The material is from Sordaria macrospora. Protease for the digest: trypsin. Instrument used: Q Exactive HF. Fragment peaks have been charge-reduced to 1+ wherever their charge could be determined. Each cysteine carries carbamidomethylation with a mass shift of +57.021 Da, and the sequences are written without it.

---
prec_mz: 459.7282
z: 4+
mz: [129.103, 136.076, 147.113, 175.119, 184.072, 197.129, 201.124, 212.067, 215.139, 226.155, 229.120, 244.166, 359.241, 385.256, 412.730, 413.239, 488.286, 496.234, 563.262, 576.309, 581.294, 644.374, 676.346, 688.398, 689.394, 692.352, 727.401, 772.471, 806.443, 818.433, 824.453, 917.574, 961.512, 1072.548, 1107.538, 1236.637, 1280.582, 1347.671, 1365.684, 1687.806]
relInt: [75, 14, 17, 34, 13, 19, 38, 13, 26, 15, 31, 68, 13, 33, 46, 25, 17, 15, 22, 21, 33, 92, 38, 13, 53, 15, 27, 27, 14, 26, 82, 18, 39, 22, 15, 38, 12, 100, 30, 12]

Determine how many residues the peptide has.
The peptide has 15 residues.

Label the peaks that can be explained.
147.113 is y1; 244.166 is y2; 727.401 is y6; 824.453 is y7; 412.730 is y7++; 961.512 is y8; 1236.637 is y10; 1365.684 is y11; 129.103 is y1-H2O; 226.155 is y2-H2O; 806.443 is y7-H2O; 1072.548 is y9-NH3; 1347.671 is y11-H2O; 212.067 is b2-NH3; 581.294 is int. PPKEE

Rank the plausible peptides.
NNELEFQHPPKEEPK 99%

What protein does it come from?
AMP-activated protein kinase glycogen-binding domain-containing protein (SMACR_07073, A0A8S8ZLW7), residues 90 to 104.